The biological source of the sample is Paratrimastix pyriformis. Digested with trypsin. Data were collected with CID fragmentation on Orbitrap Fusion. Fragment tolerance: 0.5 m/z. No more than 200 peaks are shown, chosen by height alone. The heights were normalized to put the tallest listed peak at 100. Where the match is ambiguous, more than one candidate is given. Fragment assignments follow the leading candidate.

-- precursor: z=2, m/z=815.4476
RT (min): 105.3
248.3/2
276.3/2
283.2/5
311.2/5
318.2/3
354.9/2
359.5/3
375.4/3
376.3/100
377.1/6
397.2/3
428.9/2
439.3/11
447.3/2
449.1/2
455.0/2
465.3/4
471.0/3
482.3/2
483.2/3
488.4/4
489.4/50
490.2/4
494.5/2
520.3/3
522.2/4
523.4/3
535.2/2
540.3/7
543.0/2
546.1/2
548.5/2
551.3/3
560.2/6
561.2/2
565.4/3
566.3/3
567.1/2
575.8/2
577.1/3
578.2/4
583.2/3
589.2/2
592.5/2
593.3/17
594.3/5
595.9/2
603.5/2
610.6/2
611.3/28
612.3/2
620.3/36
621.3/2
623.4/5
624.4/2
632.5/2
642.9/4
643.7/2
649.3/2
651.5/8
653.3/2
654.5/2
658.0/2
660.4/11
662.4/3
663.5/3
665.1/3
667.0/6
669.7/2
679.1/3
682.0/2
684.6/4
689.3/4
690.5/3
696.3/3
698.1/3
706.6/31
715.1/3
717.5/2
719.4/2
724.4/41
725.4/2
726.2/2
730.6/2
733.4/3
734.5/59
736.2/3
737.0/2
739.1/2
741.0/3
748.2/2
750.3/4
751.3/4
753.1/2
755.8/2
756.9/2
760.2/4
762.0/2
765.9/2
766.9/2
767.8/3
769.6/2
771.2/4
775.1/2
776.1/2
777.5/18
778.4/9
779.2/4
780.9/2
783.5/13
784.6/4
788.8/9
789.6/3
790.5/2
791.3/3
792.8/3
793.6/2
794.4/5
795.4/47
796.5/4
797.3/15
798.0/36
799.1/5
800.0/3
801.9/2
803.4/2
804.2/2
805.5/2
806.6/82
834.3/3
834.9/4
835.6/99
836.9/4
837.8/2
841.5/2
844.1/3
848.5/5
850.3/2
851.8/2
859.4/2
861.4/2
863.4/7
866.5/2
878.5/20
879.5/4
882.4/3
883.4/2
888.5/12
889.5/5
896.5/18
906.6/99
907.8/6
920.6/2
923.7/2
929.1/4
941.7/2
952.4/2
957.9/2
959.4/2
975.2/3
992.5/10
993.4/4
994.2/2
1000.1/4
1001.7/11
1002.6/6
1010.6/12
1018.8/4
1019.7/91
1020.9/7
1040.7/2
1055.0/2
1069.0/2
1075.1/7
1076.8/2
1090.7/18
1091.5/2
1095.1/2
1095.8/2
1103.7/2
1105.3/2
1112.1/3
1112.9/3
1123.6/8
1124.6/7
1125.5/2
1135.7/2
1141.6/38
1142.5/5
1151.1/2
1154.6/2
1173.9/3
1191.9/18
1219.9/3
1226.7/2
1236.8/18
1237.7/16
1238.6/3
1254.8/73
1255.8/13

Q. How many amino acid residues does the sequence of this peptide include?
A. The peptide is 12 residues long.

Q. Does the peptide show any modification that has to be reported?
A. Yes. On the peptide: a TMT 6/10/11-plex tag on K12.

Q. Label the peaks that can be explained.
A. 376.3 y1, 489.4 y2, 620.3 y3, 734.5 y4, 835.6 y5, 906.6 y6, 1019.7 y7, 1090.7 y8, 1191.9 y9, 660.4 y10^2, 311.2 b2, 439.3 b3, 540.3 b4, 611.3 b5, 724.4 b6, 795.4 b7, 896.5 b8, 1010.6 b9, 1141.6 b10, 1254.8 b11, 603.5 y3-NH3, 717.5 y4-NH3, 888.5 y6-H2O, 1001.7 y7-H2O, 522.2 b4-H2O, 593.3 b5-H2O, 777.5 b7-H2O, 878.5 b8-H2O, 992.5 b9-H2O, 1123.6 b10-H2O, 283.2 a2, 806.6 precursor-H2O^2, 490.2 y2 13C, 612.3 b5 13C, 621.3 y3 13C, 725.4 b6 13C, 778.4 b7-H2O 13C, 796.5 b7 13C, 993.4 b9-H2O 13C, 1142.5 b10 13C, 1255.8 b11 13C

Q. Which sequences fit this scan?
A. YFQTALATNMIK[TMT6plex]
Estimated probability: 99%

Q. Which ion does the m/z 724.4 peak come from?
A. That's b6 at m/z 724.4, in other words the first 6 residues (YFQTAL), charge 1+.

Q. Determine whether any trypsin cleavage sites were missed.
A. No, none.

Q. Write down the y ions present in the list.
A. y1, y2, y3, y4, y5, y6, y7, y8, y9 and y10.